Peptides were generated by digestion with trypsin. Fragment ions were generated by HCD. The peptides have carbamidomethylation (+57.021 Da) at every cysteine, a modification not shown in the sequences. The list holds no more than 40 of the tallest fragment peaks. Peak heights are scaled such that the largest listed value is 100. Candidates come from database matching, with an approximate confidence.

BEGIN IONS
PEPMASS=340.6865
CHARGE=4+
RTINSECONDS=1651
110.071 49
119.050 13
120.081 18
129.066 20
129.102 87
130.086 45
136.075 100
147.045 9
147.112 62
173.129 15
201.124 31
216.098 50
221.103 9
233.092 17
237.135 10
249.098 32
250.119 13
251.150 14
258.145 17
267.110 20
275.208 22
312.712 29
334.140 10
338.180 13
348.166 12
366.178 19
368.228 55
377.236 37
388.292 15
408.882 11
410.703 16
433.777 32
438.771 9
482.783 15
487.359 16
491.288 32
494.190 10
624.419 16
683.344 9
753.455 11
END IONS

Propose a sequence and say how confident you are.
TNYDIEHVIKK, probability 0.99

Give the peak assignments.
immonium H: 110.071
y1-18: 129.102
y1-17: 130.086
immonium Y: 136.075
y1: 147.112
b2: 216.098
HV internal: 237.135
EH-18 internal: 249.098
EH internal: 267.110
y2: 275.208
y5(2+): 312.712
EHV-18 internal: 348.166
EHV internal: 366.178
y6-18(2+): 368.228
y6(2+): 377.236
y3: 388.292
y7(2+): 433.777
y8-17(2+): 482.783
y4: 487.359
y8(2+): 491.288
b4: 494.190
y5: 624.419
y6: 753.455

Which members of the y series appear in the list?
y1, y2, y3, y4, y5, y6, y7 and y8.